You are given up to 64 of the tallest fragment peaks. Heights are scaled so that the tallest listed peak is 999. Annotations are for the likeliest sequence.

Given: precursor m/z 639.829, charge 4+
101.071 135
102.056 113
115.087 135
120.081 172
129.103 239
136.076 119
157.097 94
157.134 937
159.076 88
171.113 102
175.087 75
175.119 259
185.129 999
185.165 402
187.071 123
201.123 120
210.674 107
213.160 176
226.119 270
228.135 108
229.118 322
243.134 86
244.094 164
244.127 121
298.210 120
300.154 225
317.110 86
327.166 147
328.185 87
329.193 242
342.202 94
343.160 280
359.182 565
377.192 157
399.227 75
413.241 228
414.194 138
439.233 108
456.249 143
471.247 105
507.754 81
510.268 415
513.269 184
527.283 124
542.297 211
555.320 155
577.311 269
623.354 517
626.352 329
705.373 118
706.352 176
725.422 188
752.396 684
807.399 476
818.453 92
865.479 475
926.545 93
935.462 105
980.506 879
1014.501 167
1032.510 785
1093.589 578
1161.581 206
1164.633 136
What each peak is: {"175.119": "y1 +R", "377.192": "y2 +W(ox)", "577.311": "y4 +TV", "706.352": "y5 +E", "807.399": "y6 +T", "935.462": "y7 +Q", "1032.510": "y8 +P", "213.160": "b2 +VL", "328.185": "b3 +D", "456.249": "b5 +GA", "555.320": "b6 +V", "626.352": "b7 +A", "725.422": "b8 +V", "359.182": "y2-H2O", "1014.501": "y8-H2O", "507.754": "y8-H2O²⁺", "185.165": "a2", "226.119": "internal SGV-H2O", "228.135": "internal GAV", "244.094": "internal DGA", "244.127": "internal SGV", "300.154": "internal LDA", "327.166": "internal PQT", "343.160": "internal DGAV", "399.227": "internal AVLD", "101.071": "imm. Q", "102.056": "imm. E"}
Top candidate: VLDGAVAVLDAQSGVEPQTETVW(ox)R, highly likely
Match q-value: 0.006
From protein: Elongation factor G (fusA, P80868)
Residues: 98-121
Precursor neutral mass: 2555.287 Da

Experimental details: The sample derives from Bacillus subtilis subsp. subtilis str. 168. Sample conditions: strain: 168. Protein cleavage by trypsin. For these measurements the instrument was Q Exactive.